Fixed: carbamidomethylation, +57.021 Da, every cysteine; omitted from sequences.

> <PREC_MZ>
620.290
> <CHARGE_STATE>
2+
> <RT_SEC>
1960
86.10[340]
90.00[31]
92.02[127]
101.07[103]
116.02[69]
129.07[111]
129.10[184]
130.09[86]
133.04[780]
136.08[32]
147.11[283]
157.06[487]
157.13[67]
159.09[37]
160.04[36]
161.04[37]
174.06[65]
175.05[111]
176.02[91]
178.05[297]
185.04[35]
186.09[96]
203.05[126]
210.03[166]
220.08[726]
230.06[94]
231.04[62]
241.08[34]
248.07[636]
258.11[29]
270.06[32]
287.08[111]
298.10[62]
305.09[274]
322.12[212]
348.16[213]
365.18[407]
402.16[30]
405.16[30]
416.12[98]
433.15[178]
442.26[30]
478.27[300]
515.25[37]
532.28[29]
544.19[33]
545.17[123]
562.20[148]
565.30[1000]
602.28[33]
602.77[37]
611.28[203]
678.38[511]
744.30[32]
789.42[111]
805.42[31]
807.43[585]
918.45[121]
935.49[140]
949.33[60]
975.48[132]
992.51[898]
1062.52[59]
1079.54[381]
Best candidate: CSGQELSLW[Dioxidation]K
Certainty: fairly confident
Mods: dioxidation on W9; Calculated mass: 1238.5601 Da; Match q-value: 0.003; Protein match: Lysyl oxidase homolog 3 (LOXL3, P58215); Protein positions: 376-385; Organism: Homo sapiens; Measured neutral mass: 1238.565 Da
Peak labels:
565.30: y4
992.51: y8
133.04: a1
220.08: a2
248.07: b2
807.43: y6
678.38: y5
365.18: y2
1079.54: y9
86.10: imm L/I
478.27: y3
147.11: y1
305.09: b3
348.16: y2-NH3
611.28: prec-H2O(2+)
129.10: y1-H2O
433.15: b4
562.20: b5
935.49: y7
975.48: y8-NH3
545.17: b5-NH3
918.45: y7-NH3
287.08: b3-H2O
789.42: y6-H2O
101.07: imm Q
416.12: b4-NH3
186.09: GQ internal
230.06: b2-H2O
130.09: y1-NH3
1062.52: y9-NH3
159.09: imm W
544.19: b5-H2O
744.30: b7-H2O
402.16: SGQE internal
405.16: a4
258.11: QE internal
532.28: LSLW[Dioxidation] internal

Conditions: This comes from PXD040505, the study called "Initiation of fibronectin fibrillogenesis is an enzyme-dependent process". Sampled organism(s): Homo sapiens. Digestion of the proteins employed trypsin. Precursor fragmentation: HCD.